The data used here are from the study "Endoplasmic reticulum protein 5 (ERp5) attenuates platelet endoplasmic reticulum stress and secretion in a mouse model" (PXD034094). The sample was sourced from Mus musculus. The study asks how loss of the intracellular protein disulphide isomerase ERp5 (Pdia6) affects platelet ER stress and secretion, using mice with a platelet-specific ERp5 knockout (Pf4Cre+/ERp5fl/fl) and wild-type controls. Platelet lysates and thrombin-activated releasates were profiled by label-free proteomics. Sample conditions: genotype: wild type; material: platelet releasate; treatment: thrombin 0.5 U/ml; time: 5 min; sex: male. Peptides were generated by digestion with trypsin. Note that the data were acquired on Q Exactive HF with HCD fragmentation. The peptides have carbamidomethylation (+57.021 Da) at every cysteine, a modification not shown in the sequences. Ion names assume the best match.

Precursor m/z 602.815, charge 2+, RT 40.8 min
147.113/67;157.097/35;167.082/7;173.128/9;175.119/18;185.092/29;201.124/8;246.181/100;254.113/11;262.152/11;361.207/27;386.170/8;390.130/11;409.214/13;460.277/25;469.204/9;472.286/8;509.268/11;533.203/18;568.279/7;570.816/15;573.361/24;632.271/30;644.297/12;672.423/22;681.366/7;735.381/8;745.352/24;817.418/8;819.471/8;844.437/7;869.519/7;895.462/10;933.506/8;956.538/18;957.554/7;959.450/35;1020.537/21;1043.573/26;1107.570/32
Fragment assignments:
  147.113 y1
  246.181 y2
  361.207 y3
  460.277 y4
  573.361 y5
  672.423 y6
  819.471 y7
  933.506 y8
  1020.537 y9
  1107.570 y10
  185.092 b2
  386.170 b4
  533.203 b5
  632.271 b6
  745.352 b7
  959.450 b9
  956.538 y9-CH4SO
  1043.573 y10-CH4SO
  167.082 b2-H2O
  254.113 b3-H2O
  469.204 b5-CH4SO
  157.097 a2
  570.816 precursor-CH4SO²⁺
Putative peptide: PSSNM[+15.9949]VIVDVK
Est. probability: 99%
PTMs: oxidation on M5
Formula: C51H89N13O18S
Monoisotopic mass: 1203.6169 Da
Intensity explained: 79%
Bonds covered: 10 of 10
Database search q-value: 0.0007
Observed mass: 1203.615 Da